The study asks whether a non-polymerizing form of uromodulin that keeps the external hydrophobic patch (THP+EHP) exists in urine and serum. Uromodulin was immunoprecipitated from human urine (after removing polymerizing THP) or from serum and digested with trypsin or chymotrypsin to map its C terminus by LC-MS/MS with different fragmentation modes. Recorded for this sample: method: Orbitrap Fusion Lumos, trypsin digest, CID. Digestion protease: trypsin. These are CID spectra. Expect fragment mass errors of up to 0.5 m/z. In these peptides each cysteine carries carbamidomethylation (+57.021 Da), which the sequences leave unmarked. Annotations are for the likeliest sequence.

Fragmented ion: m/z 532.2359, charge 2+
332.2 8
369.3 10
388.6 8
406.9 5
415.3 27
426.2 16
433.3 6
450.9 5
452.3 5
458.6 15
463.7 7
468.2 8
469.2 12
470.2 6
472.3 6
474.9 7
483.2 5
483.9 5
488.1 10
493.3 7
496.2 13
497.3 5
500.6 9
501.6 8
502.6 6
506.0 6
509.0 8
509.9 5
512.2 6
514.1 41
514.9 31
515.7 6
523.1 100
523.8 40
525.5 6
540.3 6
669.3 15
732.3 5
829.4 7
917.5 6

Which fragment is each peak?
332.2 = y3 | 469.2 = y4 | 540.3 = y5 | 669.3 = y6 | 415.3 = y7++ | 458.6 = y8++ | 732.3 = b6 | 917.5 = b8 | 452.3 = y4-NH3 | 496.2 = a4 | 523.1 = precursor-H2O++

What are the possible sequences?
FSCEAHNAK 0.99